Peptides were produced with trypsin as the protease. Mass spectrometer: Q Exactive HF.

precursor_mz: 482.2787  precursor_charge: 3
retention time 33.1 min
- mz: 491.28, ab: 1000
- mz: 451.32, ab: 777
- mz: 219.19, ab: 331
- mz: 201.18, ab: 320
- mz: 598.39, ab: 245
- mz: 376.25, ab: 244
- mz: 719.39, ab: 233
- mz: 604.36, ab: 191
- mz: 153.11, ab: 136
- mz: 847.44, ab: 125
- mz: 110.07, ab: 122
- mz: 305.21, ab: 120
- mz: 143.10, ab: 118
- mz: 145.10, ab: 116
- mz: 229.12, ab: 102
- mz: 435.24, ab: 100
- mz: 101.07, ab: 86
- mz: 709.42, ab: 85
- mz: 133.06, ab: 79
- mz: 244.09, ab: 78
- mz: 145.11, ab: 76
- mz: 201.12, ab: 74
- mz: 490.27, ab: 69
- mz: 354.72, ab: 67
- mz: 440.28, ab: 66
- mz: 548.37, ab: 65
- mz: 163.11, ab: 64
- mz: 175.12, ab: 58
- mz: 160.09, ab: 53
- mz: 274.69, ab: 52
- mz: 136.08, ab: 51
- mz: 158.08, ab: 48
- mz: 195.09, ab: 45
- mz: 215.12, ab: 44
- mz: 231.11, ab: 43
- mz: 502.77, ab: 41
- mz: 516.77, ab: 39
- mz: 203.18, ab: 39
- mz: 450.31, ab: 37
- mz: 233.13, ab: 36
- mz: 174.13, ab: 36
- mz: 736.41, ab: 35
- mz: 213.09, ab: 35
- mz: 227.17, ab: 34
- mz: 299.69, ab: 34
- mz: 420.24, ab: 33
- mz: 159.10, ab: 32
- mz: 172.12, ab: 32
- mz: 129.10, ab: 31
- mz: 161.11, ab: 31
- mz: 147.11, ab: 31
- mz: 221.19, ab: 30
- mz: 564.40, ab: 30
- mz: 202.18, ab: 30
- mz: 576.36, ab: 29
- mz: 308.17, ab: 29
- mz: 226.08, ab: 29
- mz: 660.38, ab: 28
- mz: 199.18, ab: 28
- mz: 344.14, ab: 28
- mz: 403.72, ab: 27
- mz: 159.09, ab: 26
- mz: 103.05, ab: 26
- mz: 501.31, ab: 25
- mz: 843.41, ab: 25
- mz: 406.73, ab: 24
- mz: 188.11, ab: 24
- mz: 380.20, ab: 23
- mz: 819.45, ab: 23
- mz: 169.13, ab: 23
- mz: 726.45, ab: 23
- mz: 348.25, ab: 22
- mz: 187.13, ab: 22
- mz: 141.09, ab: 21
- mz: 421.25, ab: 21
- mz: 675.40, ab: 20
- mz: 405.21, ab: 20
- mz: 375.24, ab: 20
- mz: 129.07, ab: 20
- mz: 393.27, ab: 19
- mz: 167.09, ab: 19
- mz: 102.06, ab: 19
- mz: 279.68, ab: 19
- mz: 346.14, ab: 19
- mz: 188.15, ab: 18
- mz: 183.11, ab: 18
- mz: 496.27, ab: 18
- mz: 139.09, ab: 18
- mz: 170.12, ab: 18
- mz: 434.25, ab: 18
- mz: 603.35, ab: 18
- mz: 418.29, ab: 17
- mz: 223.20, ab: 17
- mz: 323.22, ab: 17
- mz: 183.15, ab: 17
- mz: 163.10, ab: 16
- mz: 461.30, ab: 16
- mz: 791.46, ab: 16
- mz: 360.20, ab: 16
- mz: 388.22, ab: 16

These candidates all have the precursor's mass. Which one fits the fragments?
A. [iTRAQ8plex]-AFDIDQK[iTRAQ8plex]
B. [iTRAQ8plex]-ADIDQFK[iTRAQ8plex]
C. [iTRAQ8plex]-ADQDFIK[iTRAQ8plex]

It's B: [iTRAQ8plex]-ADIDQFK[iTRAQ8plex]. Matched fragment ions of the b and y series: 2 for A, 9 for B and 4 for C.

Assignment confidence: 98%
Fragment assignments: Imm-Q = 101.07; internal-DI-28 = 201.12; internal-DI = 229.12; internal-DQ = 244.09; y2(2+) = 299.69; tag ion = 305.21; internal-DID = 344.14; a1 = 348.25; b1 = 376.25; y1 = 451.32; b2 = 491.28; a3 = 576.36; y2 = 598.39; b3 = 604.36; y3-17 = 709.42; b4 = 719.39; y3 = 726.45; a5 = 819.45; b5 = 847.44